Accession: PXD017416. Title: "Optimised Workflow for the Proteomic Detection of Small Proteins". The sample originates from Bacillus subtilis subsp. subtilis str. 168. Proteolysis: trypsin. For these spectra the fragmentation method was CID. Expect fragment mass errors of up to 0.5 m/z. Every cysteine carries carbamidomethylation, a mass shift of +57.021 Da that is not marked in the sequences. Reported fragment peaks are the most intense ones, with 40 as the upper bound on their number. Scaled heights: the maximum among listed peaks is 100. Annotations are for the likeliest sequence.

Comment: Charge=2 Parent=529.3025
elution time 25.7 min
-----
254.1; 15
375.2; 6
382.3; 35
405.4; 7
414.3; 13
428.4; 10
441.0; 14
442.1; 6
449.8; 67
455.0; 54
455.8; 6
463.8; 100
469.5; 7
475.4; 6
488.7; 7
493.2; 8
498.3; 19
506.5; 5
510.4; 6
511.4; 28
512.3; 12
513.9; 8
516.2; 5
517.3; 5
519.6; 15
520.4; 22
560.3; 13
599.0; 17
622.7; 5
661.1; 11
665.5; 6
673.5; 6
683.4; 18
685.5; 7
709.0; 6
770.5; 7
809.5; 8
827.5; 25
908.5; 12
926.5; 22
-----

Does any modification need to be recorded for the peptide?
No, none to report.

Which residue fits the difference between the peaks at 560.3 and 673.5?
The gap amounts to 113.2; the matching residue is leucine or isoleucine (L/I) at residue mass 113.1.

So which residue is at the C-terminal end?
L/I (leucine or isoleucine).

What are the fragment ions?
375.2 (y4); 560.3 (y6); 673.5 (y7); 498.3 (b4); 683.4 (b6); 770.5 (b7); 827.5 (b8); 414.3 (b8^2); 926.5 (b9); 463.8 (b9^2); 665.5 (b6-H2O); 809.5 (b8-H2O); 908.5 (b9-H2O); 455.0 (b9-H2O^2); 520.4 (prec-H2O^2)

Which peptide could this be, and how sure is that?
ERVIGQSGVL
Confidence: confident, 99%
Could also be: none

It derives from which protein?
Malate dehydrogenase (mdh, P49814), residues 143 to 152.

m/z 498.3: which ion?
Identity of m/z 498.3: b4 - the first 4 residues (ERVI), charge 1+.